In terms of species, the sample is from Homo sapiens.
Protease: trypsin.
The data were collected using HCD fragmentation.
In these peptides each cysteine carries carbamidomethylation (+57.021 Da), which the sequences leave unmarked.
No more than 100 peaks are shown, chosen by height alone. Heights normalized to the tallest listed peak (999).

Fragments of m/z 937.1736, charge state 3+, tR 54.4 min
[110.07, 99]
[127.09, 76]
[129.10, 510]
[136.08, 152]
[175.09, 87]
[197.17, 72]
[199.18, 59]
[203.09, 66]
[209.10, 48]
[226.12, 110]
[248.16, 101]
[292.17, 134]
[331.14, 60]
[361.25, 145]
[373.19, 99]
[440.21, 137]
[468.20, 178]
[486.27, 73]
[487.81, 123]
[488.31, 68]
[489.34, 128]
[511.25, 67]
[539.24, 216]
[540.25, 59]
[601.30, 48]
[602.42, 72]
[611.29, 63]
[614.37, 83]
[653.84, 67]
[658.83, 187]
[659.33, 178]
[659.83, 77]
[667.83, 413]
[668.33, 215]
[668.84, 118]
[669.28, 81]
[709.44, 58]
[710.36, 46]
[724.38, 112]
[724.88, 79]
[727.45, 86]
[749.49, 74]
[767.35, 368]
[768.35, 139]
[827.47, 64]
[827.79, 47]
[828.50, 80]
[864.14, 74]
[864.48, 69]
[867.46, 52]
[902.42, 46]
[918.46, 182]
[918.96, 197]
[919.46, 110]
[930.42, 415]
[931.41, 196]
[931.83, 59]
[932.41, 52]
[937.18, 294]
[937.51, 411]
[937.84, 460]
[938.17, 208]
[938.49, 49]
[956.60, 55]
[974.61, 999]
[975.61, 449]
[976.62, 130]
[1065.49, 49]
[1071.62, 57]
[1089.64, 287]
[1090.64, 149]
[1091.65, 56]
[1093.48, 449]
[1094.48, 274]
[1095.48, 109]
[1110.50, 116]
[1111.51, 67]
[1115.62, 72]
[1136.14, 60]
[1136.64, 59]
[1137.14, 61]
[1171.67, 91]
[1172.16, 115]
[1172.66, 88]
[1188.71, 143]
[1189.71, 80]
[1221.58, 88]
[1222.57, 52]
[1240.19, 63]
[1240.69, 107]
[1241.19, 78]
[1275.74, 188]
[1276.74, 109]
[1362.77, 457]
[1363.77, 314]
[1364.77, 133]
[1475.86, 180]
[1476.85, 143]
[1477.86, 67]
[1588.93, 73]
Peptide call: AMQHAEVYYKLISSVDPQFLKLTK
Reliability: secure
Could also be: none found
Theoretical neutral mass: 2808.4884 Da
Mass error: +3.8 ppm
Organism: Homo sapiens
Observed mass: 2808.499 Da
Residues the ladder does not order: A1-M2, P17-Q18, T23-K24
Identified fragments: 974.61 -> y8, 129.10 -> y1-H2O, 937.84 -> parent^3+ iso2, 1362.77 -> y12, 975.61 -> y8 iso1, 1093.48 -> b9, 930.42 -> b8, 667.83 -> b11^2+, 937.51 -> parent^3+ iso1, 767.35 -> b7, 1363.77 -> y12 iso1, 937.18 -> parent^3+, 1089.64 -> y9, 1094.48 -> b9 iso1, 539.24 -> b5, 938.17 -> parent^3+ iso3, 918.96 -> b16^2+ iso1, 1275.74 -> y11, 658.83 -> b11-H2O^2+, 918.46 -> b16^2+, 1475.86 -> y13, 468.20 -> b4, 659.33 -> b11-H2O^2+ iso1, 136.08 -> imm Y, 1090.64 -> y9 iso1, 361.25 -> y3, 1188.71 -> y10, 1476.85 -> y13 iso1, 768.35 -> b7 iso1, 440.21 -> a4, 292.17 -> internal-YK, 1364.77 -> y12 iso2, 976.62 -> y8 iso2, 489.34 -> y4, 487.81 -> y8^2+, 1172.16 -> y20^2+ iso1, 724.38 -> b12^2+, 226.12 -> internal-PQ, 919.46 -> b16^2+ iso2, 1095.48 -> b9 iso2, 1276.74 -> y11 iso1, 1240.69 -> y21^2+ iso1, 248.16 -> y2, 373.19 -> internal-PQF, 110.07 -> imm H, 1171.67 -> y20^2+, 1172.66 -> y20^2+ iso2, 1221.58 -> b10, 175.09 -> a2, 727.45 -> internal-PQFLKL, 614.37 -> internal-PQFLK, 1189.71 -> y10 iso1, 724.88 -> b12^2+ iso1, 1241.19 -> y21^2+ iso2, 659.83 -> b11-H2O^2+ iso2, 749.49 -> y6, 1588.93 -> y14, 486.27 -> internal-PQFL, 602.42 -> y5, 488.31 -> y8^2+ iso1, 511.25 -> a5, 1477.86 -> y13 iso2, 203.09 -> b2, 611.29 -> b10^2+, 1240.19 -> y21^2+, 1137.14 -> y19^2+ iso2, 331.14 -> b3, 1136.14 -> y19^2+, 540.25 -> b5 iso1, 1136.64 -> y19^2+ iso1, 1071.62 -> y18^2+, 1091.65 -> y9 iso2, 956.60 -> y8-H2O, 1222.57 -> b10 iso1, 1065.49 -> a9, 209.10 -> internal-HA, 902.42 -> a8